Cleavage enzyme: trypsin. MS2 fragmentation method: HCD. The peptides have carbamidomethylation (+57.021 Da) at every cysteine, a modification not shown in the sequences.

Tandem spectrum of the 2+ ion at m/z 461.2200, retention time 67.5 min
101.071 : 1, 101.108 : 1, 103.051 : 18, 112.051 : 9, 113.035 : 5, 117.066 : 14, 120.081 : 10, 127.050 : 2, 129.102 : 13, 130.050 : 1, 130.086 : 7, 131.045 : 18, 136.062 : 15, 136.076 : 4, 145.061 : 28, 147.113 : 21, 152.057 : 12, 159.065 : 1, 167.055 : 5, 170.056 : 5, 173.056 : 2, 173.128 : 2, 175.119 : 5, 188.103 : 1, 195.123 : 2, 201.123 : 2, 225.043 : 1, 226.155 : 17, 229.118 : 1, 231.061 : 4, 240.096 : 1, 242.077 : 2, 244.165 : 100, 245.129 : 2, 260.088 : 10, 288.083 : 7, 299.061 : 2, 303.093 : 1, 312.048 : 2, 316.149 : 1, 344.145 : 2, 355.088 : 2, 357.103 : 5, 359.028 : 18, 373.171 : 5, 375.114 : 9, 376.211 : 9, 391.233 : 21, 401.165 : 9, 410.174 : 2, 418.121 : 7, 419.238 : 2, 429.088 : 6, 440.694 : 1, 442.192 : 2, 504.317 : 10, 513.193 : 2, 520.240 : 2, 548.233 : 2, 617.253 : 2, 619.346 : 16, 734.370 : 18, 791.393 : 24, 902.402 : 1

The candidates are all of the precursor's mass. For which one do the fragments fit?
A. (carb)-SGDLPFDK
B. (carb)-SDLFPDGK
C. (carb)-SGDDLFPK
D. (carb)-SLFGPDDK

Option C: (carb)-SGDDLFPK.

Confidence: almost certain, 99%
Interpreted peaks: 244.165 y(2) | 145.061 internal GD-CO | 791.393 y(7) | 147.113 y(1) | 391.233 y(3) | 131.045 b(1) | 103.051 a(1) | 734.370 y(6) | 226.155 y(2)-H2O | 619.346 y(5) | 129.102 y(1)-H2O | 120.081 imm F | 504.317 y(4) | 401.165 internal GDDL | 130.086 y(1)-NH3 | 418.121 b(4) | 288.083 internal GDD | 170.056 b(2)-H2O | 231.061 internal DD | 344.145 internal DDL | 201.123 internal DL-CO | 513.193 b(5)-H2O | 245.129 internal FP | 173.056 internal GD | 101.108 imm K | 303.093 b(3) | 229.118 internal DL